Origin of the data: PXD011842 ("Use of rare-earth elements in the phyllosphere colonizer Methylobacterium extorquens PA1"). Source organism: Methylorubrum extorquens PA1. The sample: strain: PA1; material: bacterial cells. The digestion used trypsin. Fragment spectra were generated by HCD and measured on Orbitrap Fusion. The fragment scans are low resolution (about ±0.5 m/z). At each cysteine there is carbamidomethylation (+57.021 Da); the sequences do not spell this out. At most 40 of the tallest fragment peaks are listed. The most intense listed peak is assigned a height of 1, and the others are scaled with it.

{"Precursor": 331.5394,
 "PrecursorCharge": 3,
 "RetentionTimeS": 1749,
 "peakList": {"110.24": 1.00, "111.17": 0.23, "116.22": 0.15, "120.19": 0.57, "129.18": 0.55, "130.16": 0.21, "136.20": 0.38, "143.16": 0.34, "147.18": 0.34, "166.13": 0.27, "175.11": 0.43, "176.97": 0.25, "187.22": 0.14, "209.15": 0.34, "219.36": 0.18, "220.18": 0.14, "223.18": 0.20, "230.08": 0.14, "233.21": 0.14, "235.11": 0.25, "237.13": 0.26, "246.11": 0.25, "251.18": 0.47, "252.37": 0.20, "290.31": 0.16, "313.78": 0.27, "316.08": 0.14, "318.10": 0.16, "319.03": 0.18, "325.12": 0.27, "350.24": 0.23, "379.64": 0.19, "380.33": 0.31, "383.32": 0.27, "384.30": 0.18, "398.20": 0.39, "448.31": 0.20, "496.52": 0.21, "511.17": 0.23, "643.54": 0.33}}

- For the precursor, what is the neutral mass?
  991.596 Da. Working: subtract the proton mass 1.00728 from the m/z, then multiply by 3.

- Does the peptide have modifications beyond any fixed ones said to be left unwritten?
  No, there is none to report.

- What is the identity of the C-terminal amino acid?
  K = lysine.

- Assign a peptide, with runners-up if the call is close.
  VHLFLHVK
How sure: 99%

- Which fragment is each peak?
  147.18  y1
246.11  y2
383.32  y3
496.52  y4
643.54  y5
237.13  b2
350.24  b3
129.18  y1-H2O
209.15  a2
110.24  immonium H
120.19  immonium F

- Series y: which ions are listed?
  y1, y2, y3, y4 and y5.

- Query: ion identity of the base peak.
  The ion immonium H gives the peak at m/z 110.24; it corresponds to the immonium ion of histidine.

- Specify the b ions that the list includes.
  b2 and b3.

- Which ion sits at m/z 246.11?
  The signal at m/z 246.11 corresponds to y2, namely the last 2 residues (VK), charge 1+.